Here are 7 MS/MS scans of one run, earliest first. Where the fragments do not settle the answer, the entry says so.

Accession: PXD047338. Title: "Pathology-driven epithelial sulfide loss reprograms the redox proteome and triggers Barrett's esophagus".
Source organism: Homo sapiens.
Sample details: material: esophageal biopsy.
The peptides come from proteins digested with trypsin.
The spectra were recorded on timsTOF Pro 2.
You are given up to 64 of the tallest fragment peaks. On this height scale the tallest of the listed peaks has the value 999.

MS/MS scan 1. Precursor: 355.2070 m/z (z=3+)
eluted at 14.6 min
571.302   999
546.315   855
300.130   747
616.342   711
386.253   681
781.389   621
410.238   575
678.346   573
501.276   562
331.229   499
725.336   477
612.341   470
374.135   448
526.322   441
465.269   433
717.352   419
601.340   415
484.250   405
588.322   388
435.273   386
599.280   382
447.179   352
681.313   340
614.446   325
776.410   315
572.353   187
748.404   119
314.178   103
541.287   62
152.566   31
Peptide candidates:
- RKTDQFLR (strong)
Mods: none
Molecular formula: C46H78N16O13
Theoretical neutral mass: 1062.5934 Da
Share of listed intensity explained: 18%
Protein's organism: Homo sapiens
Fragment matches: 386.25 -> b3, 501.28 -> b4, 484.25 -> b4-17, 435.27 -> y3, 776.41 -> b6

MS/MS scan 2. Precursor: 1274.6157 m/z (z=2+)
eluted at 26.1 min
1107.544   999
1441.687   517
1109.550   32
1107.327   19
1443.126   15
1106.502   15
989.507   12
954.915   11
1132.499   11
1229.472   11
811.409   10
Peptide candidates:
- NVYAKDWM[Oxidation]VMNM[Oxidation]TQNRVFLR (very weak)
- NVYAKDWM[Oxidation]VM[Oxidation]NMTQNRVFLR (very weak)
- NVYAKDWMVM[Oxidation]NM[Oxidation]TQNRVFLR (very weak)
The peaks do not settle the modification site.
Fragment matches under the best match: 1106.50 -> b9-17

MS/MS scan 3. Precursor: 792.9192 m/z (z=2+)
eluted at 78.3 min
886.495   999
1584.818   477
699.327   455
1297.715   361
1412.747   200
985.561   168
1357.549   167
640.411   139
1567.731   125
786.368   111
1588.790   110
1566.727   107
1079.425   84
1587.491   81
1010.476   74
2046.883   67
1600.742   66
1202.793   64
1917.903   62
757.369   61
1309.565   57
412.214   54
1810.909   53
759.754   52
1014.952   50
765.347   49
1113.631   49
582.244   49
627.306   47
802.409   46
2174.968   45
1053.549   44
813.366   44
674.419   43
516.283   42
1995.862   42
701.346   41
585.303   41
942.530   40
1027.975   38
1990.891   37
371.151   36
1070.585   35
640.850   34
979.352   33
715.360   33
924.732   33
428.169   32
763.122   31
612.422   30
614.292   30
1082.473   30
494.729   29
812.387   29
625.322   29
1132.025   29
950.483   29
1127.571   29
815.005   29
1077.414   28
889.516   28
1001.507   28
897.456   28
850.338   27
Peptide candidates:
- ATDPSQVPDVISSIR (very strong)
Mods: none
Molecular formula: C67H113N19O25
Theoretical neutral mass: 1583.8155 Da
Share of listed intensity explained: 52%
Protein's organism: Homo sapiens
Fragment matches: 886.50 -> y8, 1584.82 -> prec, 699.33 -> b7, 1297.72 -> y12, 1412.75 -> y13, 985.56 -> y9, 1010.48 -> b10, 1113.63 -> y10, 582.24 -> b6-18, 674.42 -> y6, 640.85 -> y12-17(2+)

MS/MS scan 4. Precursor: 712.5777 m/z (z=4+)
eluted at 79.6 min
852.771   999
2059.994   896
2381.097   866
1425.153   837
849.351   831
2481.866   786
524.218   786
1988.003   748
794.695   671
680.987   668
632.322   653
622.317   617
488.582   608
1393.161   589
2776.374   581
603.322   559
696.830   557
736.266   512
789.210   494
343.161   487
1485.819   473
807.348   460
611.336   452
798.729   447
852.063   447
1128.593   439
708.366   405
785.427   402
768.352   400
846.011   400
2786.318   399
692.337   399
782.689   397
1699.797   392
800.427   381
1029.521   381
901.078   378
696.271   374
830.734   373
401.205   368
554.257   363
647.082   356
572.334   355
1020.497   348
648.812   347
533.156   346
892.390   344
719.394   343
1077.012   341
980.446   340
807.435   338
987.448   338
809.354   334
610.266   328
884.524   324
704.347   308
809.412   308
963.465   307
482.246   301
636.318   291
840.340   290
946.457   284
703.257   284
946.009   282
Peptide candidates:
- FM[Oxidation]ATNDLM[Oxidation]TELQKDSIKLDDDSER (strong)
Mods: oxidation on M2 and oxidation on M8
Molecular formula: C117H191N31O47S2
Theoretical neutral mass: 2846.2950 Da
Share of listed intensity explained: 11%
Protein's organism: Homo sapiens
Fragment matches: 2381.10 -> y20, 849.35 -> y7, 736.27 -> y6, 696.27 -> b6, 809.35 -> b7, 946.46 -> y16(2+)

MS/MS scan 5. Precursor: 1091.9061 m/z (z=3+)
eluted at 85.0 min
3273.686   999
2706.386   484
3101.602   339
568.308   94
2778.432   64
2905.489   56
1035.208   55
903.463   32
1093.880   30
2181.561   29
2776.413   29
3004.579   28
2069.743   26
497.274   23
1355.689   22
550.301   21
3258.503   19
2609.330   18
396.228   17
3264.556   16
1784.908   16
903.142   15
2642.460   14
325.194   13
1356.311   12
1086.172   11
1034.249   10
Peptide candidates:
- TAPVQAPPAPVIVTETPEPAM[Oxidation]TSGVYRPPGAR (weak)
Fragment matches: 3273.69 -> prec, 2706.39 -> y26, 3101.60 -> y30, 568.31 -> b6, 2905.49 -> y28, 3004.58 -> y29, 497.27 -> b5, 550.30 -> b6-18, 2609.33 -> y25

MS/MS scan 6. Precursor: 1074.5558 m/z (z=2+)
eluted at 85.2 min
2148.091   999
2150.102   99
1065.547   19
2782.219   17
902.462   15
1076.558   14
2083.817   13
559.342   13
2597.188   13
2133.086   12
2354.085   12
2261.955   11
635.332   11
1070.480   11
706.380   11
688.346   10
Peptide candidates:
- TIKEYAQNIWNVEPSDLK (weak)
Fragment matches: 2148.09 -> prec, 1065.55 -> prec-18(2+), 635.33 -> b5, 706.38 -> b6, 688.35 -> y6

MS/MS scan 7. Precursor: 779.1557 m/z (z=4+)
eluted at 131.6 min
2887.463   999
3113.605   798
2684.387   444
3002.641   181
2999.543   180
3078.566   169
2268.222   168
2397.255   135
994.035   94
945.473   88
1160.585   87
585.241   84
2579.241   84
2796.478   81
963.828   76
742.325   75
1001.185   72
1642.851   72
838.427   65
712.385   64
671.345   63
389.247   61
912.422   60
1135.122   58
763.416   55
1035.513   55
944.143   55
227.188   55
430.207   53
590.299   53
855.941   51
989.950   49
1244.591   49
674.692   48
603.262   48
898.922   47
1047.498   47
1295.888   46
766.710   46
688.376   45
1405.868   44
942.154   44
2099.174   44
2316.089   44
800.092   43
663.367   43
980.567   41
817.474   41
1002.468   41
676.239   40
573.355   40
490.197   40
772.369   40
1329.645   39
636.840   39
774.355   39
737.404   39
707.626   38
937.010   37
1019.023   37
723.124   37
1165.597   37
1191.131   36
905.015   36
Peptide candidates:
- LLGM[Oxidation]GDIEGLIDKVNELKLDDNEALIEK (weak)
Fragment matches: 2887.46 -> y26, 3113.61 -> prec, 838.43 -> b9-64, 389.25 -> y3, 1135.12 -> y20(2+), 944.14 -> y25(3+), 800.09 -> y21(3+), 573.36 -> y5, 1191.13 -> y21-17(2+)